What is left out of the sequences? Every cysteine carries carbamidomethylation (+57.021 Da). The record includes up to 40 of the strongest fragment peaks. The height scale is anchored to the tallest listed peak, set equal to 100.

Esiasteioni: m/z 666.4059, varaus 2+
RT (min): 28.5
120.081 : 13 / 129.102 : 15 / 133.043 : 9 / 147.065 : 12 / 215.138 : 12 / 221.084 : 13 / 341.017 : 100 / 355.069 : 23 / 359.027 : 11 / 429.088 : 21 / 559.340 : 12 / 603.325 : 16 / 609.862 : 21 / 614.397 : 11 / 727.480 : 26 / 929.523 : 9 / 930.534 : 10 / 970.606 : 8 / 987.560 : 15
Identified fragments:
y6: 614.397
y7 +L: 727.480
y9 +DK: 970.606
y10 2+ +F: 559.340
y11 2+ +T: 609.862
b2 +IT: 215.138
Imm-F: 120.081
Hits:
1. ITFDKLIVAVGR - good
Mods: none; Elemental formula: C62H106N16O16; Theoretical neutral mass: 1330.7973 Da; Backbone bonds with an ion: 5 of 11; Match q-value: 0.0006; Observed mass: 1330.797 Da; Order not shown by the fragments: D4-K5, I7-R12

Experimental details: Sample details: material: biological traces on historical clothing; extract: SDS-PAGE single band, trypsin digest. The protein sample was treated with trypsin for digestion. Mass spectrometer: Orbitrap Astral.